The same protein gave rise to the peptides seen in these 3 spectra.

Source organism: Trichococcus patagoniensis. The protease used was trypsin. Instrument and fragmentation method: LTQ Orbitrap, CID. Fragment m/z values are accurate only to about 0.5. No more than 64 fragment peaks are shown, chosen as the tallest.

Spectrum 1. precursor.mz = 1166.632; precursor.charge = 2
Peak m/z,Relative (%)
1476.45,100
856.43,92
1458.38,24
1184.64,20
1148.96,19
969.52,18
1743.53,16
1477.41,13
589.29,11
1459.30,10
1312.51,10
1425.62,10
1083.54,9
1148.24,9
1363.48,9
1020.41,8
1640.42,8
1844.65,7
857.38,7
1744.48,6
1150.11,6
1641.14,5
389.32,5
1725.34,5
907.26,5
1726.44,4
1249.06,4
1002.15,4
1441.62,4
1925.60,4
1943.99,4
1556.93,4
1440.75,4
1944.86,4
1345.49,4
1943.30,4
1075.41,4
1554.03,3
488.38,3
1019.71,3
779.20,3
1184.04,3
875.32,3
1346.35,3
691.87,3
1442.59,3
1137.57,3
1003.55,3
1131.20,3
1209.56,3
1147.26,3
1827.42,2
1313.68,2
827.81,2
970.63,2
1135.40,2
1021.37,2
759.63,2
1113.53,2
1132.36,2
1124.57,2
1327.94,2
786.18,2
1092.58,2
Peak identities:
389.32 y3+
488.38 y4+
589.29 y5+
779.20 b7+
856.43 y8+
857.38 y8+ M+1
907.26 b8+
969.52 y9+
970.63 y9+ M+1
1003.55 b9-NH3+
1020.41 b9+
1021.37 b9+ M+1
1083.54 y10+
1148.24 b10+
1184.64 y11+
1312.51 y12+
1313.68 y12+ M+1
1345.49 b12-H2O+
1346.35 b12-H2O+ M+1
1363.48 b12+
1425.62 y13+
1458.38 b13-H2O+
1459.30 b13-H2O+ M+1
1476.45 b13+
1477.41 b13+ M+1
1743.53 b16+
1744.48 b16+ M+1
1844.65 b17+
1943.99 b18+
1944.86 b18+ M+1
Possible sequences:
1) SSEFLQSQLQTNLPGLTVTLR - confident

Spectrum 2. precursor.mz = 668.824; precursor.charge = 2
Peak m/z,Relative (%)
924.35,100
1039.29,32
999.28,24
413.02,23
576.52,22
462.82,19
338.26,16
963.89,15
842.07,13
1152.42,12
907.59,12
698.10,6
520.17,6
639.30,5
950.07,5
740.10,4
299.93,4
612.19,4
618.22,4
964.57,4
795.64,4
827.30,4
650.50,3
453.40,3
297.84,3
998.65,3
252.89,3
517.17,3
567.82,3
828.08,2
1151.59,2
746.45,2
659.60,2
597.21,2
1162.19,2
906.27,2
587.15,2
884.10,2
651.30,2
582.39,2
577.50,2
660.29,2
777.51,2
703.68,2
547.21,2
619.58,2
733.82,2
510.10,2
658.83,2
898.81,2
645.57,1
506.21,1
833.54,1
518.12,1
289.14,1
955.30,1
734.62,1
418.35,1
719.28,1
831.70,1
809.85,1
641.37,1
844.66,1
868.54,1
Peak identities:
338.26 y2+
413.02 b4+
462.82 y8++
520.17 y9++
576.52 y10++
597.21 b6+
612.19 y11++
639.30 y5+
698.10 b7+
740.10 y6+
827.30 y7+
906.27 y8-H2O+
924.35 y8+
999.28 b10+
1039.29 y9+
1152.42 y10+
Possible sequences:
1) LALDPSTGEDYR - confident

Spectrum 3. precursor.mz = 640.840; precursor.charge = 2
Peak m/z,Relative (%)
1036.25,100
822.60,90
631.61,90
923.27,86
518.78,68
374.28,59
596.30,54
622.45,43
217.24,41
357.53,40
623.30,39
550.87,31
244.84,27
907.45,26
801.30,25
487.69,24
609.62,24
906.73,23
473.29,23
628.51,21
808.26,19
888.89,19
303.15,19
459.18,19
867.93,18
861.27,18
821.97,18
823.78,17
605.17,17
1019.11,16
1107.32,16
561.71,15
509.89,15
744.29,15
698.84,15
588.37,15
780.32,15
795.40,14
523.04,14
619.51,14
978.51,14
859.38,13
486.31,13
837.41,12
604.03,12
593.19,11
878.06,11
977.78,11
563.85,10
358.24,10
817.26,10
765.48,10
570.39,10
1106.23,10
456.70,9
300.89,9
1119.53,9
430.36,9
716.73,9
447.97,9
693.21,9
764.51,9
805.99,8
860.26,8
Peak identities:
217.24 a2+
303.15 y2+
358.24 b3+
374.28 y3+
459.18 b4+
473.29 y4+
518.78 y9++
631.61 precursor-H2O++
765.48 y6+
808.26 b7+
822.60 y7+
823.78 y7+ M+1
907.45 b8+
923.27 y8+
978.51 b9+
1036.25 y9+
Possible sequences:
1) MILTGEYVAQR - confident

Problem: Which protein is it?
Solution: Oligopeptide transport system substrate-binding protein (C8U37_10833, A0A2T5IKW5).

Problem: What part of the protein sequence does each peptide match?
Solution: MILTGEYVAQR (277-287), LALDPSTGEDYR (353-364), SSEFLQSQLQTNLPGLTVTLR (409-429).

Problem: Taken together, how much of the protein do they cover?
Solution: The coverage comes to 44 of 558 residues, or 8%.